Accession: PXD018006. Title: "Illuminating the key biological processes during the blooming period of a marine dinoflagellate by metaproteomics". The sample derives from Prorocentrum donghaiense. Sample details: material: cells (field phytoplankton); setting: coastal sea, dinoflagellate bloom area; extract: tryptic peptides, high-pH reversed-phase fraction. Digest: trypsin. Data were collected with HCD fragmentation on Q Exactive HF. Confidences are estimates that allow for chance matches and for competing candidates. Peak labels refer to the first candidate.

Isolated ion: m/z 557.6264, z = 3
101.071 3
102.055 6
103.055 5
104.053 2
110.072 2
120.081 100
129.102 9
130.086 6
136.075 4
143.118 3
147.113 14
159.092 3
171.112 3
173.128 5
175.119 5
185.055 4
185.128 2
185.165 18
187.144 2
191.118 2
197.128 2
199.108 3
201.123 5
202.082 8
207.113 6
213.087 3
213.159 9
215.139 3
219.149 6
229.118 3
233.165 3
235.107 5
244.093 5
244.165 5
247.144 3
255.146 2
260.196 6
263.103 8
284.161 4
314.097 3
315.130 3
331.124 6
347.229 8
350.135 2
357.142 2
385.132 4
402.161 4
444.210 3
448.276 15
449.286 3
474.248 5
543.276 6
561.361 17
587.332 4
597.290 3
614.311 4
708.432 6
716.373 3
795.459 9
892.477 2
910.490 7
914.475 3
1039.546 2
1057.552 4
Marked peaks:
- y1, 147.113
- y2, 260.196
- y3, 347.229
- y4, 448.276
- y5, 561.361
- y6, 708.432
- y7, 795.459
- y8, 910.490
- y9, 1057.552
- b2, 213.159
- b5, 543.276
- b6, 614.311
- y1-H2O, 129.102
- y1-NH3, 130.086
- y8-H2O, 892.477
- y9-H2O, 1039.546
- b6-NH3, 597.290
- a2, 185.165
- int. LS-CO, 173.128
- int. LT-CO, 187.144
- int. LT-H2O, 197.128
- int. LS, 201.123
- int. SN, 202.082
- int. SF-CO, 207.113
- int. LT, 215.139
- int. SF, 235.107
- int. NE, 244.093
- int. FD, 263.103
- int. NEA, 315.130
- int. SNE, 331.124
- int. FDS, 350.135
- int. SNEA, 402.161
- int. LSNE, 444.210
- imm(E), 102.055
- imm(F), 120.081
Peptide: VLSNEAFDSFLTSIK [very high, 99%]
Modifications: none | Calculated mass: 1669.8563 Da | Mass error: +0.6 ppm | Bond coverage: 11 of 14 | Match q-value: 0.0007 | Measured neutral mass: 1669.857 Da